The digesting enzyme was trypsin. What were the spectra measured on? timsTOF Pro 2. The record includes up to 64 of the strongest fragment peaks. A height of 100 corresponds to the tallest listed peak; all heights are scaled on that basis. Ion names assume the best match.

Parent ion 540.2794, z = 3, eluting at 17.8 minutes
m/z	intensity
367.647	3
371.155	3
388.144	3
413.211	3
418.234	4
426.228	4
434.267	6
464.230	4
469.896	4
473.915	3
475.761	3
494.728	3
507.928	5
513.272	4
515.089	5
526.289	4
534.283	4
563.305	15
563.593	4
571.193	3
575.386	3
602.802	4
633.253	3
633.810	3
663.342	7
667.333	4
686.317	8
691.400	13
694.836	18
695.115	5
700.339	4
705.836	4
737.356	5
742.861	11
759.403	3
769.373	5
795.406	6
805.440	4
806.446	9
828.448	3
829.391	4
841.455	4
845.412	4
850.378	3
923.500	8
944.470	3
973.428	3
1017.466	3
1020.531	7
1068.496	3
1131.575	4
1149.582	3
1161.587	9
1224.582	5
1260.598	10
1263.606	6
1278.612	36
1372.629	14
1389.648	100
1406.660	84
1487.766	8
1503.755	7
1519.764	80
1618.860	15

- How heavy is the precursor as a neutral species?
  Neutral mass = 3 × (m/z − 1.00728) = 1617.816 Da.

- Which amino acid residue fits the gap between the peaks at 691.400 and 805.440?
  Measured gap 114.040 versus residue mass 114.043: a match to asparagine (N).

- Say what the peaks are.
  434.27	y4
563.31	y5 +E
691.40	y6 +K
805.44	y7 +N
1020.53	y9 +SQ
1149.58	y10 +E
1278.61	y11 +E
1406.66	y12 +Q
1519.76	y13 +L
1131.58	y10-H2O
1260.60	y11-H2O
1389.65	y12-NH3
694.84	y12-H2O^2+
534.28	prec-H2O^3+

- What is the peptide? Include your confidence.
  1. VLQEESQNKEISSK (confidence 0.99)

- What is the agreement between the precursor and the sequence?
  The expected m/z is 540.2809, making the error -2.8 ppm.